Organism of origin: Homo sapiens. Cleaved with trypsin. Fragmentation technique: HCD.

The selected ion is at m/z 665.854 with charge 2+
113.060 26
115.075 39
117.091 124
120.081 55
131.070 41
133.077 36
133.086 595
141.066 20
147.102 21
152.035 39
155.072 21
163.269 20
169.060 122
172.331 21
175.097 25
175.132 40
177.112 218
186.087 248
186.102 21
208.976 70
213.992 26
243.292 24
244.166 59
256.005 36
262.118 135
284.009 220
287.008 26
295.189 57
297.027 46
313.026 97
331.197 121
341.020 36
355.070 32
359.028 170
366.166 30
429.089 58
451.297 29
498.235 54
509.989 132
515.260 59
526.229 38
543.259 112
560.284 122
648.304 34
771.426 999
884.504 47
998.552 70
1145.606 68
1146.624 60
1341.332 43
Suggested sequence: GQFNIPETLSPK 99%
Mods: none; Theoretical neutral mass: 1329.6929 Da; Share of listed intensity explained: 45%; Bonds covered: 6 of 11; Organism: Homo sapiens; Measured neutral mass: 1329.693 Da; Stretches of unproven order: G1-Q2, P6-L9, P11-K12
Annotation: y7 771.426, b2 186.087, internal-FN 262.118, b5 560.284, b2-NH3 169.060, y3 331.197, b5-NH3 543.259, y9 998.552, y10 1145.606, y2 244.166, Imm-F 120.081, y8 884.504